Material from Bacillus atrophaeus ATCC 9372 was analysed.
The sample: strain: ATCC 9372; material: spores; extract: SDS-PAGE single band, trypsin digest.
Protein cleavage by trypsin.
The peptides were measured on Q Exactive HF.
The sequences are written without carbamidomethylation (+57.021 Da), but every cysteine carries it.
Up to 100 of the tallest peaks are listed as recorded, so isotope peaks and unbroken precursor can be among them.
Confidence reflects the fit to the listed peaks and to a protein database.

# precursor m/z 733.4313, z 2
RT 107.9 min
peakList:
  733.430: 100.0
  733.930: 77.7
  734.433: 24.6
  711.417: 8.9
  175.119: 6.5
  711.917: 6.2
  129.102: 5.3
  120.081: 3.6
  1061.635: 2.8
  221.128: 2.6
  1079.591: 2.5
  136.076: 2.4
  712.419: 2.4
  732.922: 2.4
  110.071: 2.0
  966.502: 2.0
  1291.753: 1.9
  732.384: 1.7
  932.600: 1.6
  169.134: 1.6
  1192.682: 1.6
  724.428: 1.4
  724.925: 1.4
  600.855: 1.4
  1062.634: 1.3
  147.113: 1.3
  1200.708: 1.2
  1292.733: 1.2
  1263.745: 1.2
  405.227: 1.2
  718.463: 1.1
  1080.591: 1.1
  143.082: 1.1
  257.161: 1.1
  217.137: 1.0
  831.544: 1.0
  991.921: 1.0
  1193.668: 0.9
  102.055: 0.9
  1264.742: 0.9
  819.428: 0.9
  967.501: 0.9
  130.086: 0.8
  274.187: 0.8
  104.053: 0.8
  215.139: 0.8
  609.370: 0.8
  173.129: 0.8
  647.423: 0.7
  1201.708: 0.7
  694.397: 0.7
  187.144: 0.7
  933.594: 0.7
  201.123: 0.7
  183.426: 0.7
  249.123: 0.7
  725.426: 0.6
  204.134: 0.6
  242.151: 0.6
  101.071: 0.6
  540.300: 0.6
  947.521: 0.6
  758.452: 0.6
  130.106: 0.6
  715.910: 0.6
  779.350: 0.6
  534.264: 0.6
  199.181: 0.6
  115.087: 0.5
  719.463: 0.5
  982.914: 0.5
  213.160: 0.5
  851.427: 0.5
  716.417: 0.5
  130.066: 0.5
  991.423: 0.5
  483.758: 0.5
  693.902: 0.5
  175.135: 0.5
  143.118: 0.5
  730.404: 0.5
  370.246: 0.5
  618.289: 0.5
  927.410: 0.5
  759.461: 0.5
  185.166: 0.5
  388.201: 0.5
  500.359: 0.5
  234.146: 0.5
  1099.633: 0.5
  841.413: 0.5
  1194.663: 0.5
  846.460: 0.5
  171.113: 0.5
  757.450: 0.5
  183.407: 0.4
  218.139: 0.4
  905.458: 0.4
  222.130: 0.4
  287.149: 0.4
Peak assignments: 175.12 (y1); 274.19 (y2); 500.36 (y4); 647.42 (y5); 718.46 (y6); 831.54 (y7); 932.60 (y8); 1061.64 (y9); 609.37 (y10^2+); 249.12 (b2); 405.23 (b3); 534.26 (b4); 819.43 (b7); 966.50 (b8); 483.76 (b8^2+); 1079.59 (b9); 540.30 (b9^2+); 1192.68 (b10); 1291.75 (b11); 257.16 (y2-NH3); 370.25 (y3-NH3); 1200.71 (y10-NH3); 600.86 (y10-NH3^2+); 388.20 (b3-NH3); 618.29 (b5-NH3); 221.13 (a2); 1263.75 (a11); 724.43 (precursor-H2O^2+); 733.43 (precursor^2+); 185.17 (internal IV-CO); 187.14 (internal TL-CO); 213.16 (internal IV); 215.14 (internal TL); 102.06 (E immonium); 120.08 (F immonium); 222.13 (a2 M+1); 719.46 (y6 M+1); 724.93 (precursor-H2O^2+ M+1); 725.43 (precursor-H2O^2+ M+2); 733.93 (precursor^2+ M+1); 734.43 (precursor^2+ M+2); 967.50 (b8 M+1); 1062.63 (y9 M+1); 1080.59 (b9 M+1); 1201.71 (y10-NH3 M+1); 1264.74 (a11 M+1)
Proposed peptide: TFRETLAFLIVR
How sure: 0.99
Modifications: none | Mass error: +1.9 ppm | Intensity explained: 81% | From protein: CotJC protein (BATR1942_10415, A0ABM5LYM1) | Location: 170-181 | Protein's organism: Bacillus atrophaeus | Precursor neutral mass: 1464.848 Da | Order taken from the database: T1-F2